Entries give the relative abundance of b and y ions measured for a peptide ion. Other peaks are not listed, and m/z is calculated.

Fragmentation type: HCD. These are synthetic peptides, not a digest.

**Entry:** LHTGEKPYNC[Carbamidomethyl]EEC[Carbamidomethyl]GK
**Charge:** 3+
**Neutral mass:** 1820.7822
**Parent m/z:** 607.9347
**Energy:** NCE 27
147.113=1% [y1]
204.134=2% [y2]
251.150=55% [b2]
352.198=6% [b3]
364.165=4% [y3]
382.208=1% [b7 2+]
391.644=1% [y6 2+]
448.665=1% [y7 2+]
463.740=1% [b8 2+]
493.208=2% [y4]
520.762=1% [b9 2+]
538.262=1% [b5]
578.724=7% [y9 2+]
600.777=1% [b10 2+]
622.250=3% [y5]
642.771=5% [y10 2+]
665.298=1% [b11 2+]
666.357=1% [b6]
707.292=1% [y11 2+]
729.820=2% [b12 2+]
735.803=19% [y12 2+]
782.281=5% [y6]
786.327=100% [y13 2+]
809.835=1% [b13 2+]
838.346=2% [b14 2+]
854.856=2% [y14 2+]
896.324=4% [y7]
1040.516=1% [b9]
1059.387=1% [y8]
1156.440=12% [y9]
1284.535=1% [y10]

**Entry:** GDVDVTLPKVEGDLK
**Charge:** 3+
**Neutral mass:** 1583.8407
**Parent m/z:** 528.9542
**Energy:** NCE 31
147.113=18% [y1]
173.056=22% [b2]
260.197=50% [y2]
272.124=10% [b3]
387.151=8% [b4]
432.245=9% [y4]
443.256=46% [y8 2+]
499.798=13% [y9 2+]
550.322=30% [y10 2+]
561.288=3% [y5]
599.856=34% [y11 2+]
657.369=100% [y12 2+]
660.356=12% [y6]
706.903=35% [y13 2+]
788.451=7% [y7]
885.504=82% [y8]
998.588=9% [y9]
1099.636=10% [y10]
1153.610=8% [b11]

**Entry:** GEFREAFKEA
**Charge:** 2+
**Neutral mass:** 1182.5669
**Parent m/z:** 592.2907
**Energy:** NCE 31
187.071=6% [b2]
219.098=8% [y2]
347.193=11% [y3]
483.246=5% [b8 2+]
490.241=6% [b4]
494.261=2% [y4]
499.259=8% [y8 2+]
547.767=75% [b9 2+]
619.283=6% [b5]
690.321=26% [b6]
837.389=100% [b7]
850.442=2% [y7]
965.484=50% [b8]
997.510=3% [y8]

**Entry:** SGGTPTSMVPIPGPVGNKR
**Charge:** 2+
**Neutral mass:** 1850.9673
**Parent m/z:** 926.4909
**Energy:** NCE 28
175.119=3% [y1]
303.130=3% [b4]
719.303=4% [b8]
775.430=33% [y15 2+]
818.371=17% [b9]
824.474=55% [y8]
1028.508=8% [b11]
1034.611=100% [y10]
1133.679=17% [y11]
1264.719=4% [y12]
1351.751=3% [y13]
1549.852=3% [y15]

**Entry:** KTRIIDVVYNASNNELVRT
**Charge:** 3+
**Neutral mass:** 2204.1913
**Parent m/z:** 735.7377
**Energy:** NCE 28
120.066=4% [y1]
276.167=55% [y2]
364.227=23% [b6 2+]
375.235=26% [y3]
386.251=2% [b3]
413.761=58% [b7 2+]
423.227=3% [y7 2+]
463.295=78% [b8 2+]
466.743=3% [y8 2+]
488.319=28% [y4]
499.335=1% [b4]
502.262=3% [y9 2+]
544.827=43% [b9 2+]
559.283=4% [y10 2+]
601.848=43% [b10 2+]
612.419=6% [b5]
617.362=21% [y5]
637.367=44% [b11 2+]
640.815=10% [y11 2+]
680.883=10% [b12 2+]
727.446=28% [b6]
731.405=32% [y6]
737.904=5% [b13 2+]
794.926=4% [b14 2+]
826.515=57% [b7]
845.448=47% [y7]
859.447=10% [b15 2+]
915.989=6% [b16 2+]
925.583=77% [b8]
932.480=100% [y8]
965.523=4% [b17 2+]
1003.517=49% [y9]
1088.646=20% [b9]
1117.560=45% [y10]
1202.689=7% [b10]
1273.726=3% [b11]
1280.623=20% [y11]

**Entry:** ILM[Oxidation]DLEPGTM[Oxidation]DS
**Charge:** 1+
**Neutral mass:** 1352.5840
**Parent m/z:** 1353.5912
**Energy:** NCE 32
368.112=4% [y3]
374.211=2% [b3]
469.160=2% [y4]
489.238=8% [b4]
526.181=2% [y5]
602.322=2% [b5]
623.234=100% [y6]
731.364=3% [b6]
752.277=3% [y7]

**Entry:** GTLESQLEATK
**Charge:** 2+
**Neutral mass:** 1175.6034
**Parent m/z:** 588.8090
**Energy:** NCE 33
147.113=8% [y1]
159.076=10% [b2]
248.160=11% [y2]
272.160=3% [b3]
319.198=21% [y3]
388.711=1% [y7 2+]
401.203=3% [b4]
448.240=19% [y4]
488.235=1% [b5]
509.774=2% [y9 2+]
561.324=22% [y5]
689.383=13% [y6]
776.415=100% [y7]
858.420=1% [b8]
905.457=73% [y8]
1018.542=23% [y9]

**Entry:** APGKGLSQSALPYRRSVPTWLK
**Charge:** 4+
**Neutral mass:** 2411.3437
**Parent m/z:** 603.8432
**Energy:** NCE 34
147.113=100% [y1]
169.097=31% [b2]
226.119=13% [b3]
260.197=21% [y2]
354.214=8% [b4]
590.332=4% [b17 3+]
630.351=17% [y16 3+]
644.377=6% [y5]
656.366=14% [b19 3+]
668.046=11% [y17 3+]
687.053=56% [y18 3+]
701.901=16% [y11 2+]
718.392=21% [b20 3+]
729.751=21% [y19 3+]
748.759=57% [y20 3+]
756.087=8% [b21 3+]
758.443=9% [y12 2+]
781.109=18% [y21 3+]
791.944=6% [b15 2+]
793.962=9% [y13 2+]
837.478=24% [y14 2+]
901.507=8% [y15 2+]
945.023=20% [y16 2+]
1001.565=6% [y17 2+]
1030.076=35% [y18 2+]

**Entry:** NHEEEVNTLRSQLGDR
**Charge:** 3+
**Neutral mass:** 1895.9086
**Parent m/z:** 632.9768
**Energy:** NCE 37
175.119=32% [y1]
252.109=37% [b2]
347.167=5% [y3]
381.152=7% [b3]
416.225=2% [y7 2+]
460.251=3% [y4]
472.767=3% [y8 2+]
510.194=1% [b4]
523.291=3% [y9 2+]
580.313=9% [y10 2+]
588.310=2% [y5]
629.847=22% [y11 2+]
639.237=3% [b5]
675.342=14% [y6]
694.368=24% [y12 2+]
738.305=1% [b6]
758.889=66% [y13 2+]
823.411=100% [y14 2+]
891.940=1% [y15 2+]

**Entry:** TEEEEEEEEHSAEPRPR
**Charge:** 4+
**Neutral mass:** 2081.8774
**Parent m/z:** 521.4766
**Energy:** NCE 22
175.119=1% [y1]
231.098=39% [b2]
263.166=31% [y4 2+]
360.140=4% [b3]
403.199=1% [y10 3+]
406.722=1% [y7 2+]
446.213=2% [y11 3+]
475.252=2% [y8 2+]
532.241=10% [y13 3+]
539.773=2% [y9 2+]
575.255=17% [y14 3+]
604.294=2% [y10 2+]
618.270=100% [y15 3+]
661.284=8% [y16 3+]
668.816=3% [y11 2+]
715.266=1% [b12 2+]
733.337=2% [y12 2+]
779.787=5% [b13 2+]
797.858=3% [y13 2+]